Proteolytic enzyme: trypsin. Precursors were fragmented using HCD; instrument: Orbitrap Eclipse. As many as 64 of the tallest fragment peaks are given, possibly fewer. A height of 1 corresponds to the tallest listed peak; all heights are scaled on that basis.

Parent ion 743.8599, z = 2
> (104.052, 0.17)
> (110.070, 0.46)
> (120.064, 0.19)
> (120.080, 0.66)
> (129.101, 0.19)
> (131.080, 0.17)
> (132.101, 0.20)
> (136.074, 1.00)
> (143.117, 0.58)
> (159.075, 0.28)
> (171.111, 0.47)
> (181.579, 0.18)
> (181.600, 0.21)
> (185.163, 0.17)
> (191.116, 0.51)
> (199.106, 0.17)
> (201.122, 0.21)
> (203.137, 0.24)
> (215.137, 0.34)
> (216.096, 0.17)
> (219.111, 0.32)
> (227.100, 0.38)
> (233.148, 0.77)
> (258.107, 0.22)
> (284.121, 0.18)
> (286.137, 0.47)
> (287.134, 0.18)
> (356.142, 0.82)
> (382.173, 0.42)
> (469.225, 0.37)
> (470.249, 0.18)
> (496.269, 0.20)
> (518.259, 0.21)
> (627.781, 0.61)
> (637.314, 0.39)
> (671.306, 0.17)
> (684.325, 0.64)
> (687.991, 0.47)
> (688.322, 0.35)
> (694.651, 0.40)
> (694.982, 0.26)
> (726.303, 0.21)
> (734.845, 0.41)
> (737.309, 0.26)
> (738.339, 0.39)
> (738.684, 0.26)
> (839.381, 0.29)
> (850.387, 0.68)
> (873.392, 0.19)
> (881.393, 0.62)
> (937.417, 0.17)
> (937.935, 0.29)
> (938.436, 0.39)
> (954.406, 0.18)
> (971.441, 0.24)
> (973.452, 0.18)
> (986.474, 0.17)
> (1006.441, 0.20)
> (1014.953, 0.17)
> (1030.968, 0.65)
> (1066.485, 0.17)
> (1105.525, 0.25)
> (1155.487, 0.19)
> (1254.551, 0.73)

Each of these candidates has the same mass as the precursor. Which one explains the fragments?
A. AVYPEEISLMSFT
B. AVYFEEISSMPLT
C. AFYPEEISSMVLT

The answer is C, AFYPEEISSMVLT.

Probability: 99%
Ion assignments:
120.064 y1
233.148 y2
637.314 y6
1105.525 y10
219.111 b2
382.173 b3
737.309 b6
850.387 b7
937.417 b8
1155.487 b10
1254.551 b11
215.137 y2-H2O
1006.441 b9-H2O
191.116 a2
734.845 p-H2O++
356.142 int. PEE
469.225 int. PEEI
104.052 M immonium
120.080 F immonium
136.074 Y immonium